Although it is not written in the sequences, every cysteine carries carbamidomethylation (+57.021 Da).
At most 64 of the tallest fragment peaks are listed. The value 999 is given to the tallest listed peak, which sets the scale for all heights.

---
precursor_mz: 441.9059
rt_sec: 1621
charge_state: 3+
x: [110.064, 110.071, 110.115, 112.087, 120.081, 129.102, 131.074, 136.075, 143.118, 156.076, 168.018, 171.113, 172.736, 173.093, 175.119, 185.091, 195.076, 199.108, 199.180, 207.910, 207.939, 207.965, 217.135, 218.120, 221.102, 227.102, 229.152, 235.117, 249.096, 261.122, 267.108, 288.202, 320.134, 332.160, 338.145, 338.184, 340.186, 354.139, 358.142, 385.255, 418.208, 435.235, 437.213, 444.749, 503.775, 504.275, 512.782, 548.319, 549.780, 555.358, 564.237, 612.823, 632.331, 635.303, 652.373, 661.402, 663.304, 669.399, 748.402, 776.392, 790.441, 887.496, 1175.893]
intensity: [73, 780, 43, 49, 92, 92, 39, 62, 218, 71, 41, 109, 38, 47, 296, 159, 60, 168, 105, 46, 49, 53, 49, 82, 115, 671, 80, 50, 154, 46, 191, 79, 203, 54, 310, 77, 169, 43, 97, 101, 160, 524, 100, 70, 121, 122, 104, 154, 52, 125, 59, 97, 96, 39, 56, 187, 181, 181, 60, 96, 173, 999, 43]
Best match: VAEHPEILPYR
Match confidence: near certain
Modifications: none; Share of listed intensity explained: 75%; Cleavages seen: 10 of 10; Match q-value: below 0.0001
Peak assignments: 175.119 (y1), 338.184 (y2), 435.235 (y3), 218.120 (y3^2+), 548.319 (y4), 661.402 (y5), 790.441 (y6), 887.496 (y7), 512.782 (y8^2+), 612.823 (y10^2+), 171.113 (b2), 437.213 (b4), 663.304 (b6), 332.160 (b6^2+), 776.392 (b7), 418.208 (y3-NH3), 503.775 (y8-H2O^2+), 143.118 (a2), 748.402 (a7), 199.108 (internal PE-CO), 227.102 (internal PE), 235.117 (internal HP), 249.096 (internal EH-H2O), 261.122 (internal PY), 267.108 (internal EH), 320.134 (internal AEH-H2O), 338.145 (internal AEH), 340.186 (internal PEI), 110.071 (H immonium), 112.087 (R-NH3 immonium), 136.075 (Y immonium), 504.275 (y8-H2O^2+ M+1)

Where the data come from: Protein cleavage by trypsin. Acquired on Q Exactive with HCD.